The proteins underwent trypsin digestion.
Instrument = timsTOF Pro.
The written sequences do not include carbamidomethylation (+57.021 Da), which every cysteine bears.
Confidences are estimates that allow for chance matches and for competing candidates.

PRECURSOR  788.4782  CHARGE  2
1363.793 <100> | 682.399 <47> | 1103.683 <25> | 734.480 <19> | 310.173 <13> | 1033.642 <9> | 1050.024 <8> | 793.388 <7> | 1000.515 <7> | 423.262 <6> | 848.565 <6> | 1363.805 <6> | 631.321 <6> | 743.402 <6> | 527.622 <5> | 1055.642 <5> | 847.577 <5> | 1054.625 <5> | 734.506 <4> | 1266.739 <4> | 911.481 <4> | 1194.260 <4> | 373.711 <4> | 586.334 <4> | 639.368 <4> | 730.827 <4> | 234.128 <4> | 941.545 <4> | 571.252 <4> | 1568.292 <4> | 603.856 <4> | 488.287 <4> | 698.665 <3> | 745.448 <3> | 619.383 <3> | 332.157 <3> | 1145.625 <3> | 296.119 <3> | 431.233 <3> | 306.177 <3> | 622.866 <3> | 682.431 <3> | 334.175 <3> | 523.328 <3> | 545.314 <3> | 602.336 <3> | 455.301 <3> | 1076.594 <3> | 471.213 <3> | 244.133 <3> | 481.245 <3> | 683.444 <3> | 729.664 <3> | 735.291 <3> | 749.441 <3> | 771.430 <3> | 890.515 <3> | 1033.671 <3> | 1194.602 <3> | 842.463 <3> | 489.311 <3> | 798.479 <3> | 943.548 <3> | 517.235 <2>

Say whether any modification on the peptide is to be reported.
No, there is none to report.

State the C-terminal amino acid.
The residue is lysine (K).

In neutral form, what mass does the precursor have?
By the relation M = (m/z − 1.00728) × 2, M is 1574.942 Da.

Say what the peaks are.
m/z 310.17: y2
m/z 332.16: PYA internal
m/z 423.26: y3
m/z 517.24: PYAAN internal
m/z 682.40: y12^2
m/z 734.48: y6
m/z 842.46: b8
m/z 847.58: y7
m/z 1054.63: b10
m/z 1103.68: y10
m/z 1266.74: y11
m/z 1363.79: y12

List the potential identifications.
IVPYAANLLVVLYK
Certainty: near certain

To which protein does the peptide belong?
Multiple inositol polyphosphate phosphatase 1 (LOC113117123, A0A6P6R840, Carassius auratus), residues 394 to 407; number of other genes with the same peptide: 11.

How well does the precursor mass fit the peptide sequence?
The theoretical m/z is 788.4791, which gives an error of -1.1 ppm.

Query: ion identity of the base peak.
m/z 1363.793 = y12; the last 12 residues (PYAANLLVVLYK), charge 1+.